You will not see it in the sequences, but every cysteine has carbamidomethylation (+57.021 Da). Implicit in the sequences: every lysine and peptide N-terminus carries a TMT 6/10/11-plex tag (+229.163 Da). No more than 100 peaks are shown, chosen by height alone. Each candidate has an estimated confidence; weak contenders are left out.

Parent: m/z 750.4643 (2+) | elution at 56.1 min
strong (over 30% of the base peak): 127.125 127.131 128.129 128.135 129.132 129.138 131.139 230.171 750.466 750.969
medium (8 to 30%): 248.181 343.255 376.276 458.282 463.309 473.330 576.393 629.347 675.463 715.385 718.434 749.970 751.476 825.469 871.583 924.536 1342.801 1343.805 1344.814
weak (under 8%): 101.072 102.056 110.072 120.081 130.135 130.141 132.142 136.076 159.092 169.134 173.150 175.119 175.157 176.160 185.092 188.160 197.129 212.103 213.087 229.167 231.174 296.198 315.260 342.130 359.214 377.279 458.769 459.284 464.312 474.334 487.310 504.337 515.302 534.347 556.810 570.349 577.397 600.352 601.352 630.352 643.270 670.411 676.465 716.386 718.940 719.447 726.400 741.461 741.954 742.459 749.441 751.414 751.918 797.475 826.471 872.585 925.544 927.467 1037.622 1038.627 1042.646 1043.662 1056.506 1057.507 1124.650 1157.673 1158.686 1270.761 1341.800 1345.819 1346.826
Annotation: 127.125 [reporter], 127.131 [reporter], 128.129 [reporter], 128.135 [reporter], 129.132 [reporter], 129.138 [reporter], 130.135 [reporter], 130.141 [reporter], 131.139 [reporter], 132.142 [reporter isotope], 169.134 [PV-CO internal], 197.129 [PV internal], 212.103 [NP internal], 230.171 [intact tag], 231.174 [intact tag isotope], 296.198 [PVV internal], 315.260 [a_1], 343.255 [b_1], 376.276 [y_1], 377.279 [y_1 isotope], 458.282 [b_2], 459.284 [b_2 isotope], 463.309 [y_2], 464.312 [y_2 isotope], 487.310 [a_3], 515.302 [b_3], 576.393 [y_3], 577.397 [y_3 isotope], 601.352 [a_4], 629.347 [b_4], 630.352 [b_4 isotope], 675.463 [y_4], 676.465 [y_4 isotope], 726.400 [b_5], 741.461 [precursor-H2O^2], 741.954 [precursor-NH3^2], 742.459 [precursor-NH3^2 isotope], 750.466 [precursor^2], 750.969 [precursor^2 isotope], 751.476 [precursor^2 2nd isotope], 797.475 [a_6], 825.469 [b_6], 826.471 [b_6 isotope], 871.583 [y_6], 872.585 [y_6 isotope], 924.536 [b_7], 925.544 [b_7 isotope], 1037.622 [b_8], 1038.627 [b_8 isotope], 1042.646 [y_8], 1124.650 [b_9], 1157.673 [y_9], 1158.686 [y_9 isotope]
Ranked matches:
1. LDGNPVVLSK (99%)
Modified residues: only the fixed ones | Calculated monoisotopic mass: 1498.9125 Da | Backbone bonds with an ion: 9 of 9 | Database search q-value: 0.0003 | Protein: Mimecan (OGN, I3IVI1) | Protein positions: 257-266 | Stretches of unproven order: none

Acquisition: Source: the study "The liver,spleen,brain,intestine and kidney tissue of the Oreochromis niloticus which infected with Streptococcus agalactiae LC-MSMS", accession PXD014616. The origin of the sample is Oreochromis niloticus niloticus. Experimental condition: fraction: 5. The digestion used trypsin. Setup: Q Exactive, HCD.